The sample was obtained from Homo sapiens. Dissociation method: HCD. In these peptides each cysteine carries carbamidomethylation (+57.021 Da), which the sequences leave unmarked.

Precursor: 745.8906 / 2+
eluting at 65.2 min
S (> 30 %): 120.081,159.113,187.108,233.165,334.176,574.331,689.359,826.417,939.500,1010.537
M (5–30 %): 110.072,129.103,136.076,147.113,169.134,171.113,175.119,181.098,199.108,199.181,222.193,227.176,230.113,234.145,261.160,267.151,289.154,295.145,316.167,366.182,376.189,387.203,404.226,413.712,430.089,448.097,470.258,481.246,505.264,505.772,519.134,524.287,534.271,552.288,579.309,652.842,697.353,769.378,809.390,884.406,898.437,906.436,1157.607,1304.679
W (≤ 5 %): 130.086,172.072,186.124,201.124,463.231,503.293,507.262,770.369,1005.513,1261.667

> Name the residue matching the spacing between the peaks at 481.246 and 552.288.
Spacing 71.042 -> alanine (A), residue mass 71.037.

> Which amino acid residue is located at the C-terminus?
Arginine, written R.

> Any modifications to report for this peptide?
No reportable modification.

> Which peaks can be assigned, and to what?
F immonium at 120.081, y8 at 826.417, y10 at 1010.537, y7 at 689.359, y9 at 939.500, b2 at 187.108, b3 at 334.176, y6 at 574.331, a2 at 159.113, y8^2+ at 413.712, y11 at 1157.607, y12^2+ at 652.842, H immonium at 110.072, y1 at 175.119, y11^2+ at 579.309, internal FFA at 366.182, internal FF at 295.145, y12 at 1304.679, internal FF-28 at 267.151, b5-18 at 534.271, b4 at 481.246, y9^2+ at 470.258, y10^2+ at 505.772, internal SAA at 230.113, b5 at 552.288, y4 at 404.226, y4-17 at 387.203, internal AV at 171.113, y8-17 at 809.390, b3-18 at 316.167, a5 at 524.287, b4-18 at 463.231, y5 at 503.293

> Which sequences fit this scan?
SVFFAIHDAVSAAR (0.99)

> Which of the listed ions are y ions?
y1, y4, y5, y6, y7, y8, y9, y10, y11 and y12.

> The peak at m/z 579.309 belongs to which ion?
The ion observed at m/z 579.309 is y11^2+. It represents the last 11 residues (FAIHDAVSAAR), charge 2+.

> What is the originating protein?
Aldehyde oxidase (AOX1, Q06278), residues 1278 to 1291.

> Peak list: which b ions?
b2, b3, b4 and b5.